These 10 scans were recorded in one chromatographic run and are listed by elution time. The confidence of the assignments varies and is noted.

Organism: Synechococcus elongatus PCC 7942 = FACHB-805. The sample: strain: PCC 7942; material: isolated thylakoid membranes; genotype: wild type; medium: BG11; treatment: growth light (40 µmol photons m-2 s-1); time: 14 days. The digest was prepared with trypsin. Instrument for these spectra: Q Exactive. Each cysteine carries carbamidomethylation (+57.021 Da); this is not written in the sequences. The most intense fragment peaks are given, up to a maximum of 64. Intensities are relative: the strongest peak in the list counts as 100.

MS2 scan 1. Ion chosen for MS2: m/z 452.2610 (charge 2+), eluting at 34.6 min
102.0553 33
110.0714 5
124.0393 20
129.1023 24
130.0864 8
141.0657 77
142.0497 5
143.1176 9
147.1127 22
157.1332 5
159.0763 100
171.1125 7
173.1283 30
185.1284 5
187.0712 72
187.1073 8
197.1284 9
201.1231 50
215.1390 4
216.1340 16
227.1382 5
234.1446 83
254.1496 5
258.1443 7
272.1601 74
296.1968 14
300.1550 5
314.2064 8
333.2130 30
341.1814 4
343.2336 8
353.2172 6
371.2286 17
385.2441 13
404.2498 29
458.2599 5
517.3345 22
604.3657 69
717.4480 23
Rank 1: GEISLAVSK (confidence 99%)
Modifications: none
Source protein: Photosystem II extrinsic protein O (psbO, P11472)
Organism: Synechococcus elongatus
Fragment matches:
mz,ion
147.1127,y1
234.1446,y2
333.2130,y3
404.2498,y4
517.3345,y5
604.3657,y6
717.4480,y7
187.0712,b2
300.1550,b3
129.1023,y1-H2O
130.0864,y1-NH3
216.1340,y2-H2O
159.0763,a2
272.1601,a3
143.1176,int(AV-CO)
157.1332,int(LA-CO)
171.1125,int(AV)
173.1283,int(IS-CO)
185.1284,int(LA)
187.1073,int(VS)
201.1231,int(IS)
258.1443,int(AVS)
296.1968,int(ISL-H2O)
314.2064,int(ISL)
371.2286,int(SLAV)
385.2441,int(ISLA)
102.0553,imm. E

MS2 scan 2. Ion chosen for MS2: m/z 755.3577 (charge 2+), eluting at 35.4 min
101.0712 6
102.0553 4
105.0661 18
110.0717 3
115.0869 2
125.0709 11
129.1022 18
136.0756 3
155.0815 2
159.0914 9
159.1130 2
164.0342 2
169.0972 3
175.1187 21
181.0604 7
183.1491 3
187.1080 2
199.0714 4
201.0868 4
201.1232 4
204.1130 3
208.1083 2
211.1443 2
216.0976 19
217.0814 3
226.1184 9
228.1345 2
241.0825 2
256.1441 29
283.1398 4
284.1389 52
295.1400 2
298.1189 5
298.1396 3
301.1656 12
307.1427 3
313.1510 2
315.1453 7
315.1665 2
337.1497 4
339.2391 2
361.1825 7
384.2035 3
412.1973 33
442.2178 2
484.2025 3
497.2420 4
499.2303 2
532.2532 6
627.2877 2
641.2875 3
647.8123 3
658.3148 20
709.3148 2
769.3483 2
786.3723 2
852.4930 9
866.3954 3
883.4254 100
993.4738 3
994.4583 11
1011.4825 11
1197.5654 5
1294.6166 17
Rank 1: SQPWQPQPAEADR (confidence 99%)
Modifications: none
Source protein: Plastid lipid-associated protein/fibrillin conserved domain-containing protein (Synpcc7942_0154, Q31RY3)
Organism: Synechococcus elongatus
Fragment matches:
mz,ion
175.1187,y1
361.1825,y3
658.3148,y6
786.3723,y7
883.4254,y8
442.2178,y8(2+)
1011.4825,y9
1197.5654,y10
1294.6166,y11
647.8123,y11(2+)
216.0976,b2
313.1510,b3
499.2303,b4
627.2877,b5
641.2875,y6-NH3
769.3483,y7-NH3
866.3954,y8-NH3
993.4738,y9-H2O
994.4583,y9-NH3
497.2420,y9-H2O(2+)
199.0714,b2-NH3
295.1400,b3-H2O
169.0972,int(PA)
201.0868,int(AE)
226.1184,int(QP)
256.1441,int(PW-CO)
284.1389,int(PW)
298.1396,int(PAE)
315.1453,int(WQ)
412.1973,int(QPW)
484.2025,int(PAEAD)
101.0712,imm. Q
102.0553,imm. E
159.0914,imm. W

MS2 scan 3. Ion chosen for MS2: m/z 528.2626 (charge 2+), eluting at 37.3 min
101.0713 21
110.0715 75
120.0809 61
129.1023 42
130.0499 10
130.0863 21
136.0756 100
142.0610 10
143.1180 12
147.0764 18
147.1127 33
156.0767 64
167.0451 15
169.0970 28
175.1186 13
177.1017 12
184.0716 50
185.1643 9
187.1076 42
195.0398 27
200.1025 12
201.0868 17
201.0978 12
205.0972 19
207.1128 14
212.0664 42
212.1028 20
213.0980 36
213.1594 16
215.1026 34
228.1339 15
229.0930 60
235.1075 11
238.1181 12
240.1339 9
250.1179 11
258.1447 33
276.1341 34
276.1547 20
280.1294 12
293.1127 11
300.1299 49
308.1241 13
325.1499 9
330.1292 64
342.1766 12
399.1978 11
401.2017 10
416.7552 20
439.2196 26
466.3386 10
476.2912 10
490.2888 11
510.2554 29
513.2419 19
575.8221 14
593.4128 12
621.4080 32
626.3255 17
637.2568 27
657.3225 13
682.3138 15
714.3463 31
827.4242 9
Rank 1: NNLGFAYEK (confidence 99%)
Modifications: none
Source protein: TPR repeat (Synpcc7942_1274, Q31NR5)
Organism: Synechococcus elongatus
Fragment matches:
mz,ion
147.1127,y1
276.1547,y2
439.2196,y3
510.2554,y4
657.3225,y5
714.3463,y6
827.4242,y7
229.0930,b2
342.1766,b3
399.1978,b4
129.1023,y1-H2O
130.0863,y1-NH3
258.1447,y2-H2O
212.0664,b2-NH3
325.1499,b3-NH3
201.0978,a2
276.1341,int(GFA)
120.0809,imm. F
136.0756,imm. Y

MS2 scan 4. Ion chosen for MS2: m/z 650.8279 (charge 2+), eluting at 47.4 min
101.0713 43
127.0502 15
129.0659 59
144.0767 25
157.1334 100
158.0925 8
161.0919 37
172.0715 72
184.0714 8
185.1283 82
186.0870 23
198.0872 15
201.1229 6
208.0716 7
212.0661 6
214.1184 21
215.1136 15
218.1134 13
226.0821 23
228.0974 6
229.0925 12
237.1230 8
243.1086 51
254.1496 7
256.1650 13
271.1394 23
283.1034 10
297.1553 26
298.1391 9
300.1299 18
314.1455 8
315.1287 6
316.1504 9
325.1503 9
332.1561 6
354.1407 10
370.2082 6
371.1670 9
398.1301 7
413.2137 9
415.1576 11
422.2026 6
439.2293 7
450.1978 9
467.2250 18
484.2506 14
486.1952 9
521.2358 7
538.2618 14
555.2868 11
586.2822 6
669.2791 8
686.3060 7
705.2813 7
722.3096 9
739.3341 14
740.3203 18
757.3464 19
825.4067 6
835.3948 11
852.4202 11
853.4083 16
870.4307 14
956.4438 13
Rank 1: ALANNADSLVNGAA (confidence 99%)
Modifications: none
Fragment matches:
mz,ion
161.0919,y2
218.1134,y3
332.1561,y4
185.1283,b2
256.1650,b3
370.2082,b4
484.2506,b5
555.2868,b6
757.3464,b8
870.4307,b9
314.1455,y4-H2O
315.1287,y4-NH3
467.2250,b5-NH3
538.2618,b6-NH3
739.3341,b8-H2O
740.3203,b8-NH3
852.4202,b9-H2O
853.4083,b9-NH3
157.1334,a2
243.1086,int(NGA)
271.1394,int(VNG)
298.1391,int(DSL-H2O)
300.1299,int(ANN)
316.1504,int(DSL)
371.1670,int(ANNA)
413.2137,int(LANN)
415.1576,int(NNAD)

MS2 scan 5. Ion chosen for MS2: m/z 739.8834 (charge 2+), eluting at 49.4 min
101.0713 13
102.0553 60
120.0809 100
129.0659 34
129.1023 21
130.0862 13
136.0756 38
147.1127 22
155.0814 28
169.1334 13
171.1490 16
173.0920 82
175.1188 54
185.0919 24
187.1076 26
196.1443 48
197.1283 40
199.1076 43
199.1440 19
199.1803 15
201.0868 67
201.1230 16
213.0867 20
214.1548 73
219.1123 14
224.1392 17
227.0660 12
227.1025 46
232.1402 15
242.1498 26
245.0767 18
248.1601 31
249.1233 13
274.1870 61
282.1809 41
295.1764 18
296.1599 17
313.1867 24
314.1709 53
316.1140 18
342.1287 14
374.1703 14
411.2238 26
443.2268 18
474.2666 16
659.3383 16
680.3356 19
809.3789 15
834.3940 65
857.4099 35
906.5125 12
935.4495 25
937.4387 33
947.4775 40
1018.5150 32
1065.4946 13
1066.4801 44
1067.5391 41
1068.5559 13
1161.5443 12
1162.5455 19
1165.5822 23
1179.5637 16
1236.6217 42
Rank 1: QIAFALGSSEEAVR at M+1 (confidence 90%)
Modifications: none
Source protein: Carbamoyl phosphate synthase large chain (carB, Q31QC6)
Organism: Synechococcus elongatus
Fragment matches:
mz,ion
175.1188,y1
274.1870,y2
474.2666,y4
834.3940,y8
947.4775,y9
1018.5150,y10
1165.5822,y11
1236.6217,y12
242.1498,b2
313.1867,b3
224.1392,b2-H2O
295.1764,b3-H2O
296.1599,b3-NH3
443.2268,b4-NH3
101.0713,a1
214.1548,a2
102.0553,imm. E
120.0809,imm. F

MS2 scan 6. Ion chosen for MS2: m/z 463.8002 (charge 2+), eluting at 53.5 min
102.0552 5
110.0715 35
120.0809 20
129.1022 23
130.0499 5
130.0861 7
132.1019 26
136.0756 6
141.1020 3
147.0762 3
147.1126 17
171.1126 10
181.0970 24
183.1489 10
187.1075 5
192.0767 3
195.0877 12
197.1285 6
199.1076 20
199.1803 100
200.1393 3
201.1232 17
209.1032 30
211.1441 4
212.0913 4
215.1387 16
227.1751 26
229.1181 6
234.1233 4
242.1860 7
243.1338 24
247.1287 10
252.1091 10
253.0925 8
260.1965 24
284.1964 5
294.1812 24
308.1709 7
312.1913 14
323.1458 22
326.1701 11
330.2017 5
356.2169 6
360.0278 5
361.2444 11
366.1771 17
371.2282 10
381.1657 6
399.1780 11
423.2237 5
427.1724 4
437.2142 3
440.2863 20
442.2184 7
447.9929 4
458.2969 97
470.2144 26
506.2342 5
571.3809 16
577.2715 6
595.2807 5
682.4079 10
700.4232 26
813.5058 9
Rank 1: LLEIPTLK (confidence 99%)
Modifications: none
Fragment matches:
mz,ion
147.1126,y1
260.1965,y2
361.2444,y3
458.2969,y4
571.3809,y5
700.4232,y6
813.5058,y7
227.1751,b2
356.2169,b3
129.1022,y1-H2O
130.0861,y1-NH3
242.1860,y2-H2O
440.2863,y4-H2O
682.4079,y6-H2O
199.1803,a2
294.1812,int(IPT-H2O)
312.1913,int(IPT)
102.0552,imm. E

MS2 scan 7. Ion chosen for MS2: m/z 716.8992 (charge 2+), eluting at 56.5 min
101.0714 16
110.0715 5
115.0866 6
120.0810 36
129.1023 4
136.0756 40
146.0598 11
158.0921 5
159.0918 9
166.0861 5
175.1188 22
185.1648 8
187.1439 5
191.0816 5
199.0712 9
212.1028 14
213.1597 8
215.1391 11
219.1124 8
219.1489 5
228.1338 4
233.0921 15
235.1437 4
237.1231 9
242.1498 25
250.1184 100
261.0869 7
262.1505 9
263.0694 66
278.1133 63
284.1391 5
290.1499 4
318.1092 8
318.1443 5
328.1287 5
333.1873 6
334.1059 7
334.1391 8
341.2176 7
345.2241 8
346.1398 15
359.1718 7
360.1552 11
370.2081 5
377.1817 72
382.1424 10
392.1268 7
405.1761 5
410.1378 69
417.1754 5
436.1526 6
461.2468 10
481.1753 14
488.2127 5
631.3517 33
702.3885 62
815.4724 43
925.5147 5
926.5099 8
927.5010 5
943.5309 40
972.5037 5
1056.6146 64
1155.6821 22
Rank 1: NYVLQIAGLQASR (confidence 99%)
Modifications: none
Fragment matches:
mz,ion
175.1188,y1
262.1505,y2
333.1873,y3
461.2468,y4
631.3517,y6
702.3885,y7
815.4724,y8
943.5309,y9
1056.6146,y10
1155.6821,y11
278.1133,b2
377.1817,b3
158.0921,y1-NH3
925.5147,y9-H2O
926.5099,y9-NH3
261.0869,b2-NH3
359.1718,b3-H2O
360.1552,b3-NH3
250.1184,a2
185.1648,int(VL-CO)
213.1597,int(VL)
242.1498,int(LQ)
341.2176,int(VLQ)
370.2081,int(QIAG)
101.0714,imm. Q
136.0756,imm. Y

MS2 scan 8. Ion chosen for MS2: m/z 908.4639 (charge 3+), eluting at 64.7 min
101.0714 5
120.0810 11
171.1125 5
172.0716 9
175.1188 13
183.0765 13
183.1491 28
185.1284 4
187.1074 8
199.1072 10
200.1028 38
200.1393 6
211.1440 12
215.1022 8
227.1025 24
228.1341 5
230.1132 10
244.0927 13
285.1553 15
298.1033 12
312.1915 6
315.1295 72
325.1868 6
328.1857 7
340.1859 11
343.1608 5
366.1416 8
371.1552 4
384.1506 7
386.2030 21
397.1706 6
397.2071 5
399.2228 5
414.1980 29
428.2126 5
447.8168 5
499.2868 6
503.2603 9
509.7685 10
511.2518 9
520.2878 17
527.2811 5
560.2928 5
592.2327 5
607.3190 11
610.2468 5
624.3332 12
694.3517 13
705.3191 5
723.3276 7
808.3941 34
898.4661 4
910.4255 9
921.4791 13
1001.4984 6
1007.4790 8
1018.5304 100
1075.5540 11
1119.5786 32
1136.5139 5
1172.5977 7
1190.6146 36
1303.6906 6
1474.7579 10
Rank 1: AQDVIAN[Ammonia-loss]GGTPEIGNLATPINSSPFTR (confidence 70%)
Fragment matches:
mz,ion
175.1188,y1
520.2878,y4
607.3190,y5
694.3517,y6
808.3941,y7
921.4791,y8
1018.5304,y9
509.7685,y9(2+)
1119.5786,y10
560.2928,y10(2+)
1190.6146,y11
1303.6906,y12
1474.7579,y14
200.1028,b2
315.1295,b3
414.1980,b4
527.2811,b5
910.4255,b10
1007.4790,b11
1136.5139,b12
503.2603,y4-NH3
1001.4984,y9-NH3
1172.5977,y11-H2O
898.4661,y17-H2O(2+)
183.0765,b2-NH3
298.1033,b3-NH3
397.1706,b4-NH3
386.2030,a4
499.2868,a5
171.1125,int(IG)
172.0716,int(GN)
183.1491,int(PI-CO)
185.1284,int(IA)
187.1074,int(DV-CO)
199.1072,int(TP)
200.1393,int(NL-CO)
211.1440,int(PI)
215.1022,int(DV)
227.1025,int(PE)
228.1341,int(NL)
244.0927,int(QD)
285.1553,int(IGN)
312.1915,int(TPI)
325.1868,int(PIN)
328.1857,int(DVI)
340.1859,int(PEI)
343.1608,int(QDV)
397.2071,int(PEIG)
399.2228,int(DVIA)
511.2518,int(PEIGN)
624.3332,int(PEIGNL)
101.0714,imm. Q
120.0810,imm. F

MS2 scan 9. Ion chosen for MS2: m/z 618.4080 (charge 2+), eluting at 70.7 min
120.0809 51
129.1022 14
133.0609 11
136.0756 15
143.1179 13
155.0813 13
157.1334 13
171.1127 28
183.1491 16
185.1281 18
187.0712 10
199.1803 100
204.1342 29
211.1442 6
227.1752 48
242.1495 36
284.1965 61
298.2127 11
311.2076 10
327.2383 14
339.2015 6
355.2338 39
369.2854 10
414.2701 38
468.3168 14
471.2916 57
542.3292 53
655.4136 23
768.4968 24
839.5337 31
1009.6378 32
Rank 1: LLGLALIAGPIGK (confidence 99%)
Modifications: none
Fragment matches:
mz,ion
204.1342,y2
414.2701,y4
471.2916,y5
542.3292,y6
655.4136,y7
768.4968,y8
839.5337,y9
1009.6378,y11
227.1752,b2
284.1965,b3
468.3168,b5
129.1022,y1-H2O
199.1803,a2
143.1179,int(LG-CO)
155.0813,int(GP)
157.1334,int(LA-CO)
171.1127,int(LG)
183.1491,int(PI-CO)
185.1281,int(LA)
211.1442,int(PI)
242.1495,int(GLA)
298.2127,int(LAL)
339.2015,int(IAGP)
355.2338,int(LGLA)

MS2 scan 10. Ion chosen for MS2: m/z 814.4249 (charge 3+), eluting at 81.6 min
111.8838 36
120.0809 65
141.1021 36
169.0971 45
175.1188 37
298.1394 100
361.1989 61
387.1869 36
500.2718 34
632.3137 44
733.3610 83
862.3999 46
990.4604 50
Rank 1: LGTDILVTDIPAELQETAAEWR (confidence 90%)
Modifications: none
Source protein: Elongation factor G (fusA, Q31PV4)
Organism: Synechococcus elongatus
Fragment matches:
mz,ion
175.1188,y1
361.1989,y2
632.3137,y5
733.3610,y6
862.3999,y7
990.4604,y8
387.1869,b4
500.2718,b5
141.1021,int(PA-CO)
169.0971,int(PA)
298.1394,int(PAE)